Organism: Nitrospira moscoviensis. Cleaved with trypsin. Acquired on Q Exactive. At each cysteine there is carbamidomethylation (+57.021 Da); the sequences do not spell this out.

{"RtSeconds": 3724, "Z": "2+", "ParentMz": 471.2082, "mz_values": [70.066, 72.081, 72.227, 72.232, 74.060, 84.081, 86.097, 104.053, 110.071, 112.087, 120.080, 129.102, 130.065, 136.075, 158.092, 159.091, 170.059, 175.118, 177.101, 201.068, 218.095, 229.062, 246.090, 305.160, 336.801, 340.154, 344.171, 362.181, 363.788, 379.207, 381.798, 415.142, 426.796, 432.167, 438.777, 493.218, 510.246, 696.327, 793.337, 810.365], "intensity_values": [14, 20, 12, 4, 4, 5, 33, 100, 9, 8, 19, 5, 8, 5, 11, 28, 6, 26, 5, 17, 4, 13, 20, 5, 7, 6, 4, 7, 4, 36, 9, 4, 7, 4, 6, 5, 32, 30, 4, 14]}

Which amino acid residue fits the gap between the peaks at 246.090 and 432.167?
The gap equals 186.077 and corresponds to tryptophan (W), which has a residue mass of 186.079.

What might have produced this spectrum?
{"MNWMGFR": 0.99}

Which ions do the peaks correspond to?
104.053: Imm-M | 112.087: Imm-R-NH3 | 120.080: Imm-F | 158.092: y1-NH3 | 159.091: Imm-W | 175.118: y1 | 218.095: a2 | 229.062: b2-NH3 | 246.090: b2 | 305.160: y2-NH3 | 340.154: y5-NH3++ | 362.181: y3-NH3 | 379.207: y3 | 415.142: b3-NH3 | 432.167: b3 | 493.218: y4-NH3 | 510.246: y4 | 696.327: y5 | 793.337: y6-NH3 | 810.365: y6

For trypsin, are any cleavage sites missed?
Missed cleavages: none.

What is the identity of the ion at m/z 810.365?
m/z: 810.365 | Ion: y6 | Description: the last 6 residues (NWMGFR), charge 1+

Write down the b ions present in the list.
b2 and b3.

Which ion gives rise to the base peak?
mz=104.053; ion=Imm-M; description=the immonium ion of methionine